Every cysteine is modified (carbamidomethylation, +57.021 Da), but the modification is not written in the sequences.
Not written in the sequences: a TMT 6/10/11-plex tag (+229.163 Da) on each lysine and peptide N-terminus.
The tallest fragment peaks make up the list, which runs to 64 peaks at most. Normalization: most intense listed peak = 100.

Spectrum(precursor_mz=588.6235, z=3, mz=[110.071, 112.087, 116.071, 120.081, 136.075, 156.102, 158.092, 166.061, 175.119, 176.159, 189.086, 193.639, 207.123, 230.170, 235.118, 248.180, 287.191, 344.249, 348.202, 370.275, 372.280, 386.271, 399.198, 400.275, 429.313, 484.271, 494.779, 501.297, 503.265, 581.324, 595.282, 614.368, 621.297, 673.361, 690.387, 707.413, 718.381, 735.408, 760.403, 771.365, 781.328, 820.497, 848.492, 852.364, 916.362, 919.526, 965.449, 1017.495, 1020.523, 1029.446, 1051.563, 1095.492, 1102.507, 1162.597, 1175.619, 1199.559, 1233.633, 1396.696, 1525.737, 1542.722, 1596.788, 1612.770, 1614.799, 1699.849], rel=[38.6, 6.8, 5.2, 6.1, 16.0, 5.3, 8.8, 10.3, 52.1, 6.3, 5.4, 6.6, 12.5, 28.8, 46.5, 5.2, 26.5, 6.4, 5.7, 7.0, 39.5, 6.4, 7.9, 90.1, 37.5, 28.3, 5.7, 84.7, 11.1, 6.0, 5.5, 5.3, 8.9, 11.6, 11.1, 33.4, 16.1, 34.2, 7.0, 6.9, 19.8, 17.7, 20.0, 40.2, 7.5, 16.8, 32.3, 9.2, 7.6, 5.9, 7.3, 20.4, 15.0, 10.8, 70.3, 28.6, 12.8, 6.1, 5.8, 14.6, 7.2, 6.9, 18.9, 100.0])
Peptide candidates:
- RDPHLACM[Oxidation]AYER | 99%
Chemical formula: C71[13C]4H119N22[15N]O22S2; Monoisotopic mass: 1762.8446 Da; Precursor error: +2.3 ppm; Matched intensity: 49%; Cleavages seen: 6 of 11; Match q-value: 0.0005; Protein: Clathrin heavy chain (NEMVEDRAFT_v1g163153, A7RVC0); Residues: 913-924; Organism: Nematostella vectensis; Measured neutral mass: 1762.849 Da
Identified fragments: 501.297 is b2+, 175.119 is y1+, 852.364 is y7-CH4SO+, 110.071 is immonium H, 735.408 is b4+, 707.413 is a4+, 965.449 is y8-CH4SO+, 230.170 is intact tag, 1199.559 is y10-CH4SO+, 484.271 is b2-NH3+, 848.492 is b5+, 781.328 is y6-CH4SO+, 820.497 is a5+, 919.526 is b6+, 718.381 is b4-NH3+, 136.075 is immonium Y, 1102.507 is y9-CH4SO+, 1233.633 is b9-CH4SO+, 1162.597 is b8-CH4SO+, 621.297 is y5-CH4SO+, 158.092 is y1-NH3+, 916.362 is y7+, 112.087 is immonium R-NH3, 193.639 is b1++, 386.271 is b1+, 1396.696 is b10-CH4SO+, 581.324 is b3-NH3+, 1029.446 is y8+, 1525.737 is b11-CH4SO+, 348.202 is internal PHL

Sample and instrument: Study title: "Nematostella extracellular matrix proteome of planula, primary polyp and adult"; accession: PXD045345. Species of origin: Nematostella vectensis. Peptides were produced with trypsin as the protease. The mass spectrometer was Q Exactive.